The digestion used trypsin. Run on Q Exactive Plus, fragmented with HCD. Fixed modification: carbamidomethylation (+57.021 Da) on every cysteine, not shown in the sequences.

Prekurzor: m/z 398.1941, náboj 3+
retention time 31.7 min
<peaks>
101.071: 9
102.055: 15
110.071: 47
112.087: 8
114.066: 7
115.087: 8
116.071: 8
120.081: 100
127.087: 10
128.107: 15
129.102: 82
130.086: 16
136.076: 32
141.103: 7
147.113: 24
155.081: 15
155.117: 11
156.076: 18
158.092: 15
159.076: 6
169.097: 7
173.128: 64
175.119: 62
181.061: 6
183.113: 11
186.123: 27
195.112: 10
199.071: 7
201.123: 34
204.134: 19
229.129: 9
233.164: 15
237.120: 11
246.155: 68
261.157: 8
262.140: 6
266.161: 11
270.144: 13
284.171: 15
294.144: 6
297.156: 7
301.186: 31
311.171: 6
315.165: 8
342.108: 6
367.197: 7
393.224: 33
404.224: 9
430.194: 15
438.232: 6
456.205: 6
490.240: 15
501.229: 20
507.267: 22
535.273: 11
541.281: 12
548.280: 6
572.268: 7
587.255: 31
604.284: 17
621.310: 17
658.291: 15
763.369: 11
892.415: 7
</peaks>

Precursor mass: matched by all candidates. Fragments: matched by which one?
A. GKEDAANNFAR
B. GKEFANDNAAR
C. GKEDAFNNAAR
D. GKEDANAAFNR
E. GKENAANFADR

A, peptide GKEDAANNFAR. Per candidate, the matched b and y ions number 10 for A, 4 for B, 6 for C, 6 for D and 3 for E.

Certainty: high
Matched peaks: y1 at 175.119, y2 at 246.155, y3 at 393.224, y4 at 507.267, y5 at 621.310, b2 at 186.123, b3 at 315.165, b4 at 430.194, b5 at 501.229, b6 at 572.268, y1-NH3 at 158.092, y2-NH3 at 229.129, y4-NH3 at 490.240, y5-NH3 at 604.284, b2-NH3 at 169.097, b3-H2O at 297.156, Imm-E at 102.055, Imm-R-NH3 at 112.087, Imm-F at 120.081